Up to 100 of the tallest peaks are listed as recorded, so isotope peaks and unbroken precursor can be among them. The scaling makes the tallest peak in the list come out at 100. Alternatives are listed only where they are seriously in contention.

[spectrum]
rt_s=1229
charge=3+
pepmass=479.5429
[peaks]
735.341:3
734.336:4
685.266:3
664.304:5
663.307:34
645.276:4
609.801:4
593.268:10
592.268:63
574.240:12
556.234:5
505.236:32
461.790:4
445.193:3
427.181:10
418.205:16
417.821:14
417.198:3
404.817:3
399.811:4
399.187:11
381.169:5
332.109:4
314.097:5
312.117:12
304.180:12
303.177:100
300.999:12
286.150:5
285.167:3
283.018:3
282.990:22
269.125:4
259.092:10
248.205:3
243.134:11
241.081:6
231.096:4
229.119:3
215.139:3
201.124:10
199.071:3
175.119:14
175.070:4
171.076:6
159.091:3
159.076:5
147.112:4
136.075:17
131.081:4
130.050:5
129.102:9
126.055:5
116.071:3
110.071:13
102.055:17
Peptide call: ESDLEEAASSDQR (99%)
Mods: none | Bond coverage: 10 of 12
Explained peaks: 303.177 [y2]; 592.268 [y5]; 663.307 [y6]; 505.236 [y4]; 102.055 [a1]; 418.205 [y3]; 175.119 [y1]; 304.180 [y2 isotope]; 574.240 [b5]; 243.134 [int LE]; 593.268 [y5 isotope]; 201.124 [int DL-CO]; 427.181 [b4-H2O]; 259.092 [int EE]; 241.081 [int EE-H2O]; 286.150 [y2-NH3]; 159.076 [int AS]; 314.097 [b3-H2O]; 664.304 [y6 isotope]; 734.336 [y7]; 645.276 [y12-H2O 2+]; 131.081 [int AS-CO]; 332.109 [b3]; 175.070 [int SS]; 231.096 [int EE-CO]; 735.341 [y7 isotope]; 285.167 [y2-H2O]; 445.193 [b4]; 685.266 [b6-H2O]; 215.139 [int LE-CO]; 417.198 [a4]; 199.071 [b2-H2O]; 229.119 [int DL]

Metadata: Sample organism: Xenopus laevis. Digested with trypsin. Source instrument: Q Exactive Plus.